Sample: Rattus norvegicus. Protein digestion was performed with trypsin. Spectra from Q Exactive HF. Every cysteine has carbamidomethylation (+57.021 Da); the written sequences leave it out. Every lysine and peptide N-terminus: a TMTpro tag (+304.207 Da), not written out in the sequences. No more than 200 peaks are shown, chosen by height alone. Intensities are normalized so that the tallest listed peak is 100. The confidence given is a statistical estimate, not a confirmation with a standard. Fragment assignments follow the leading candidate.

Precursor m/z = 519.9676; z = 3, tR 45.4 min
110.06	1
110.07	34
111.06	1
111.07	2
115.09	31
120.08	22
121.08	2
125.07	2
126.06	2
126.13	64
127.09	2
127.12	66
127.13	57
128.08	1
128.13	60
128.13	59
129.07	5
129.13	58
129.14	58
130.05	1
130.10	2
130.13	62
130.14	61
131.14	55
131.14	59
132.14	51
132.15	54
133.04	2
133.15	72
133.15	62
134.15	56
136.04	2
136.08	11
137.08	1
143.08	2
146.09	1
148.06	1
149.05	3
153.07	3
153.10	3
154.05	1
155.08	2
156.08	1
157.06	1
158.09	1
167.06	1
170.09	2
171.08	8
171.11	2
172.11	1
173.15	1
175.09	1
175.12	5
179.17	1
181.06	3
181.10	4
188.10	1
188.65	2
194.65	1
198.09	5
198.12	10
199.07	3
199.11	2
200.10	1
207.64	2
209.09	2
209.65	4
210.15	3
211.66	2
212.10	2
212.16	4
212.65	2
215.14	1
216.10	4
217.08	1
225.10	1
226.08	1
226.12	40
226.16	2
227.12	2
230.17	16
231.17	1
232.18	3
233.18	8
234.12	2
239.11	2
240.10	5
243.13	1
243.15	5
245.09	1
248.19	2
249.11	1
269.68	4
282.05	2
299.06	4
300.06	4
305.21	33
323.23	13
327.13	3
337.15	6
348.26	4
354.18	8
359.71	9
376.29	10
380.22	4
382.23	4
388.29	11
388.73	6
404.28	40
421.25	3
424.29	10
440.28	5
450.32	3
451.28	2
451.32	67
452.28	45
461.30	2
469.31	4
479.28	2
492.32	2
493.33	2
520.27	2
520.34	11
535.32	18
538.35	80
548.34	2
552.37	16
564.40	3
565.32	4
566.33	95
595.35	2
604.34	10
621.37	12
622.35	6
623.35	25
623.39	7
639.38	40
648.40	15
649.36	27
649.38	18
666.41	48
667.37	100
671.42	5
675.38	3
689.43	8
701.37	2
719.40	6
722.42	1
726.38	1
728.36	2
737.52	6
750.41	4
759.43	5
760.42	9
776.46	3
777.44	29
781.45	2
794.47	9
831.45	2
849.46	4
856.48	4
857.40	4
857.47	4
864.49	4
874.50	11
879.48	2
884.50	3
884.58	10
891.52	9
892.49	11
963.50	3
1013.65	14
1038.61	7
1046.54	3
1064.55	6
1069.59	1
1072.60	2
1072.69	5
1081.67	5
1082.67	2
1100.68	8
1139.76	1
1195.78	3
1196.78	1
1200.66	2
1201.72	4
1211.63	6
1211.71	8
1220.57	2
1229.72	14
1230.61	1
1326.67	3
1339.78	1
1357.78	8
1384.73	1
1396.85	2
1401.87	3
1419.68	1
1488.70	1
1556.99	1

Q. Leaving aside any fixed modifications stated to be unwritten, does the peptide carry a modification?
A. No, there is none to report.

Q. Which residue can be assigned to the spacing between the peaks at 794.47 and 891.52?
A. Difference 97.05, in line with proline (P) (residue mass 97.05).

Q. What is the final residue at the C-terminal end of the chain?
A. Residue: lysine (K).

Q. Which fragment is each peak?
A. y1 +K 451.32, y1^2+ 226.16, y2 +S 538.35, y2^2+ 269.68, y3 +Q 666.41, y4 +Q 794.47, y5 +P 891.52, b1 +F 452.28, b2 +N 566.33, b3 +T 667.37, b5 +PQ 892.49, y2-H2O 520.34, y3-H2O 648.40, y3-NH3 649.38, y4-H2O 776.46, y4-NH3 777.44, y4-H2O^2+ 388.73, y5-NH3 874.50, b3-H2O 649.36, a1 424.29, a3 639.38, a5 864.49, internal TP-CO 171.11, internal TP-H2O 181.10, internal NT-CO 188.10, internal NT-H2O 198.09, internal PQ-CO 198.12, internal TP 199.11, internal NT 216.10, internal PQ 226.12, internal PQQ 354.18, immonium F 120.08, intact tag 305.21, reporter 126.13, reporter 127.12, reporter 127.13, reporter 128.13, reporter 128.13, reporter 129.13, reporter 129.14, reporter 130.13, reporter 130.14, reporter 131.14, reporter 131.14, reporter 132.14, reporter 132.15, reporter 133.15, reporter 133.15, reporter 134.15, immonium F M+1 121.08, internal PQ M+1 227.12

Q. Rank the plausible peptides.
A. FNTPQQSK
Reliability: confident

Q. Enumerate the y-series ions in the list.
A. y1, y2, y3, y4 and y5.

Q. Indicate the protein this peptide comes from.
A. Obg-like ATPase 1 (Ola1, A0JPJ7), residues 387 to 394.

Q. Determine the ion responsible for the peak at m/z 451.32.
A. The m/z 451.32 peak is y1, meaning the last residue (K), charge 1+.